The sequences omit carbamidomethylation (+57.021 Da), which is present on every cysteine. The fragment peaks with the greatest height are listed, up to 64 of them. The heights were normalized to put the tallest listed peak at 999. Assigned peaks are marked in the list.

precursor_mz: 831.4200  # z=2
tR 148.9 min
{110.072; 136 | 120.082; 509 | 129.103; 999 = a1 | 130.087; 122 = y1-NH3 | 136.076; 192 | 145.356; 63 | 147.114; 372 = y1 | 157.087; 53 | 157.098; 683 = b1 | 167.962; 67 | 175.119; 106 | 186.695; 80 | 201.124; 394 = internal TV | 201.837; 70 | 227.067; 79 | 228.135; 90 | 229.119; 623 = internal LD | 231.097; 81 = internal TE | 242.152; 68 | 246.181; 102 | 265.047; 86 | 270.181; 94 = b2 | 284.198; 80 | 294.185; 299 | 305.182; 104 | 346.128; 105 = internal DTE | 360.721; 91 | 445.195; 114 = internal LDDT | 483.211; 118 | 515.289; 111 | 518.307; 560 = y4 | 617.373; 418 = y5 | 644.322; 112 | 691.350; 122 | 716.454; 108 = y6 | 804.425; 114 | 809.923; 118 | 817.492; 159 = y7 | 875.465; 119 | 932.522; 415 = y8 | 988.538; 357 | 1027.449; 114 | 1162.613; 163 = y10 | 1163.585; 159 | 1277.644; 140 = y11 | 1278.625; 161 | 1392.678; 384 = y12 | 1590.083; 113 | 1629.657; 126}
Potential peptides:
1. (+43.01)-ILDDTEDTVVSQRK	99%
Mods: carbamylation on the N-terminus | Chemical formula: C68H116N20O28 | Calculated monoisotopic mass: 1660.8268 Da | Explained intensity: 59% | Cleavages seen: 10 of 13 | Protein: RNA-binding protein 34 (RBM34, P42696) | Residues: 157-170 | Organism: Homo sapiens | Measured neutral mass: 1660.825 Da | Stretches of unproven order: T5-E6, S11-R13

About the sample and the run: Sample origin: Homo sapiens. Experimental condition: strain: HEK293T; material: cells; method: Q Exactive, data-dependent MS/MS. Proteolysis was carried out with trypsin. Fragmentation method: HCD.